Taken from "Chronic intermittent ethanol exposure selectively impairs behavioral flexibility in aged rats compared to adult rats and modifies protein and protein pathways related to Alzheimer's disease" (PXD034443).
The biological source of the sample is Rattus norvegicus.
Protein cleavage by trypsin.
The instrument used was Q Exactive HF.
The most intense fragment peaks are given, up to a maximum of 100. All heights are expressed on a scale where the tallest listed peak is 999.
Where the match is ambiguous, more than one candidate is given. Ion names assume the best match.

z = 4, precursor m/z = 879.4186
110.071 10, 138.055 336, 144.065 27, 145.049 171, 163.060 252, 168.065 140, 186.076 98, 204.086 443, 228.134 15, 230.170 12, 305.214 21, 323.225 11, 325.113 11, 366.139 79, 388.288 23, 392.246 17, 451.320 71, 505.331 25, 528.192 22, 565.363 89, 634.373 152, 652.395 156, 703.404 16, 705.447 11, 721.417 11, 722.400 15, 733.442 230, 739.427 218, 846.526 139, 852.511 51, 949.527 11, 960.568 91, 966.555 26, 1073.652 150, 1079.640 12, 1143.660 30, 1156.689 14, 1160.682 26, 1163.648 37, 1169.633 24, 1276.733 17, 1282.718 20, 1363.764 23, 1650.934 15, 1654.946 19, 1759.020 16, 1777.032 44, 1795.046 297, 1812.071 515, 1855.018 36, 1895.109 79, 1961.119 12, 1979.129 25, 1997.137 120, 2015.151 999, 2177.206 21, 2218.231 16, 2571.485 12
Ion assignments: HexNAc fragment oxonium 138.055; HexNAc fragment oxonium 144.065; HexNAc-2H2O oxonium 168.065; HexNAc-H2O oxonium 186.076; HexNAc oxonium 204.086; int. LN 228.134; tag ion 305.214; HexHexNAc oxonium 366.139; b1 392.246; y1 451.320; b2 505.331; Hex2HexNAc oxonium 528.192; y2 565.363; b3 634.373; y3 652.395; a4 705.447; y4-H2O 721.417; y4-NH3 722.400; b4 733.442; y4 739.427; b5 846.526; y5 852.511; y6-NH3 949.527; b6 960.568; y6 966.555; b7 1073.652; y7 1079.640; b8-NH3 1143.660; b8 1160.682; Y0 1812.071; Y1 2015.151; Y2 2218.231
Shortlist:
- (tmtpro)-SLEVLN(HexNAc2Hex8)LSSNK(tmtpro), probability 90%
Modified residues: a TMTpro tag on the N-terminus, an N-glycan of composition HexNAc2Hex8 on N6 and a TMTpro tag on K11 | Mass error: -0.3 ppm | Matched intensity: 76%